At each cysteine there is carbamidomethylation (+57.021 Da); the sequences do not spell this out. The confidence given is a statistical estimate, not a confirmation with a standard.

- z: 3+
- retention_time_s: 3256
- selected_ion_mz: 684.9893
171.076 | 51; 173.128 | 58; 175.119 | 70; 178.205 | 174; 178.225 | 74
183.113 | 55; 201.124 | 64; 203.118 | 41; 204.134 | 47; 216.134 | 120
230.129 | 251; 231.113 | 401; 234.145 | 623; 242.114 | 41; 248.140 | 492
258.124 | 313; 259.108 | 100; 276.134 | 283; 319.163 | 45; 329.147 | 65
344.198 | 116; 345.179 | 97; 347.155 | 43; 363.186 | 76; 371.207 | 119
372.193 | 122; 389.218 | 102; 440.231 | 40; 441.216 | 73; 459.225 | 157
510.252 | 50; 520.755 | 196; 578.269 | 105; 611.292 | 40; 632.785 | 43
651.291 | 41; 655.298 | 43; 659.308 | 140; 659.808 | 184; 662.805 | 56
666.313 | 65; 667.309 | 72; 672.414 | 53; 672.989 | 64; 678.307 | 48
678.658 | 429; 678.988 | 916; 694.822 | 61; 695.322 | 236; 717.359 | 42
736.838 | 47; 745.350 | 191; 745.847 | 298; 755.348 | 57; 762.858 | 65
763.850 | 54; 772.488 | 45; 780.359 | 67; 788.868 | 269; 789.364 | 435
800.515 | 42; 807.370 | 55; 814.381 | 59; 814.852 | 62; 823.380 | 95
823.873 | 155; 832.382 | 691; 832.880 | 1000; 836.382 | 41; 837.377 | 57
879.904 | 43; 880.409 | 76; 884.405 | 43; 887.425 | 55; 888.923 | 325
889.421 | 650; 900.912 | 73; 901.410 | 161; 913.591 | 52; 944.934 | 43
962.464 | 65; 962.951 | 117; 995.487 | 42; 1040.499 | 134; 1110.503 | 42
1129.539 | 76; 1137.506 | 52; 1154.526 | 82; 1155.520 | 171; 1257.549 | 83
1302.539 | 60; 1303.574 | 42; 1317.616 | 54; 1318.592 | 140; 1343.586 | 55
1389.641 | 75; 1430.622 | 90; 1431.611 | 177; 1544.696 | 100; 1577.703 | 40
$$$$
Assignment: QFISSTAYN(deam)REGSTFESK
Chance of being right: 0.99
Next best: n/a
Molecular formula: C89H133N23O33
Matched intensity: 60%
Backbone bonds with an ion: 16 of 17
Order taken from the database: S17-K18
Matched peaks: 234.15 [y2], 363.19 [y3], 510.25 [y4], 611.29 [y5], 755.35 [y7], 884.41 [y8], 1040.50 [y9], 520.76 [y9^2], 1155.52 [y10], 578.27 [y10^2], 1318.59 [y11], 659.81 [y11^2], 1389.64 [y12], 695.32 [y12^2], 745.85 [y13^2], 1577.70 [y14], 789.36 [y14^2], 832.88 [y15^2], 889.42 [y16^2], 962.95 [y17^2], 276.13 [b2], 389.22 [b3], 678.31 [b12^2], 216.13 [y2-H2O], 345.18 [y3-H2O], 1137.51 [y10-H2O], 651.29 [y11-NH3^2], 736.84 [y13-H2O^2], 780.36 [y14-H2O^2], 823.87 [y15-H2O^2], 258.12 [b2-H2O], 259.11 [b2-NH3], 371.21 [b3-H2O], 372.19 [b3-NH3], 459.23 [b4-NH3], 717.36 [b7-H2O], 880.41 [b8-H2O], 763.85 [b14-NH3^2], 837.38 [b15-NH3^2], 901.41 [b16-H2O^2], 944.93 [b17-H2O^2], 248.14 [a2], 678.99 [precursor-H2O^3], 173.13 [int IS-CO], 183.11 [int IS-H2O], 201.12 [int IS], 347.16 [int SSTA]

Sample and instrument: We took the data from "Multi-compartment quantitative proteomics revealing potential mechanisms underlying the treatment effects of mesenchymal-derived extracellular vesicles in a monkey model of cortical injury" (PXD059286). In terms of species, the sample is from Macaca mulatta. Experimental condition: material: depleted plasma; health: cortical injury of primary motor cortex; time: 14 days after injury (before second infusion). The peptides come from proteins digested with trypsin. How were the spectra acquired? On Orbitrap Fusion Lumos, using HCD.